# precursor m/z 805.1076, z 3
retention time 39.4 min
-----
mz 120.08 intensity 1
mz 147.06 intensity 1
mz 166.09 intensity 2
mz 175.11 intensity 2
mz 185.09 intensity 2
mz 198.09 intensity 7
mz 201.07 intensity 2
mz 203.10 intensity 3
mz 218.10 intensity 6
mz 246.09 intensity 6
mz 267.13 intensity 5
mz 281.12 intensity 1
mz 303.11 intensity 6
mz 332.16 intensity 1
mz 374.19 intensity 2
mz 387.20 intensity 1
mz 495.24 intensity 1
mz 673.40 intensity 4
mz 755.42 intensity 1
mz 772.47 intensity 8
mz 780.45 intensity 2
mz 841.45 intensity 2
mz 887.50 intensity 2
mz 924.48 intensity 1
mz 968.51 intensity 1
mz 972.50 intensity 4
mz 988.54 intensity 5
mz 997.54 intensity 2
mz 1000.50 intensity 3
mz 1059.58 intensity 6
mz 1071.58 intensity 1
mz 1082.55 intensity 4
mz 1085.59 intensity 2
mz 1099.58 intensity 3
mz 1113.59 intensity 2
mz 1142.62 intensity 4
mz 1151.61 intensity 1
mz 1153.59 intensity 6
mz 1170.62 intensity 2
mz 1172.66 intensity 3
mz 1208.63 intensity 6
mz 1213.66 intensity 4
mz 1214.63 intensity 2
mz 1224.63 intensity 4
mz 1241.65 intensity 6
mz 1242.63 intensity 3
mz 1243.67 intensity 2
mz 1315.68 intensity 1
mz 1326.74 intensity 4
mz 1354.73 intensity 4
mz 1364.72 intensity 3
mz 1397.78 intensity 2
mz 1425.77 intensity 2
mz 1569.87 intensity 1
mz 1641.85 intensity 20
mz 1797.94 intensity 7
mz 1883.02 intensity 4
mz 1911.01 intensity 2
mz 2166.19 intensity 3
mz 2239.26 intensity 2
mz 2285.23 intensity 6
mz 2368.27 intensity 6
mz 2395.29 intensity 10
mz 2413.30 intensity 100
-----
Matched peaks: y6 at 673.40; y7 at 772.47; y9 at 988.54; y10 at 1059.58; y11 at 1172.66; b11 at 1099.58; b12 at 1170.62; b13 at 1241.65; b14 at 1354.73; b15 at 1425.77; b17 at 1641.85; b19 at 1797.94; b20 at 1911.01; b22 at 2166.19; y3-17 at 387.20; b8-17 at 780.45; b10-17 at 968.51; b11-17 at 1082.55; b12-17 at 1153.59; b13-17 at 1224.63; a11 at 1071.58; a12 at 1142.62; a13 at 1213.66; a14 at 1326.74; a15 at 1397.78; a20 at 1883.02; precursor at 2413.30; int GMN at 303.11
Top hit: SGGIRRVAGMNAALATDVGIVRTQ (90%)
Mods: none
Molecular formula: C100H177N35O32S
Calculated monoisotopic mass: 2412.3020 Da
Matched intensity: 68%
Bond coverage: 10 of 23
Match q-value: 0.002
Source protein: Putative 2C-like protein phosphatase (PA4673.14, C6JW52)
Residues: 24-47
Measured neutral mass: 2412.301 Da

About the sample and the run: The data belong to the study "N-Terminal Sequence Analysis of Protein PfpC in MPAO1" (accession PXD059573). Organism: Pseudomonas aeruginosa PAO1. Gel band destained, reduced with DTT, alkylated with iodoacetamide, digested in-gel with trypsin, chymotrypsin or Glu-C, peptides extracted with acetonitrile and formic acid; LC-MS/MS on Q Exactive HF. Conditions of this sample: strain: MPAO1; extract: in-gel protease digest. Digested with chymotrypsin. Mass spectrometer used: Q Exactive HF.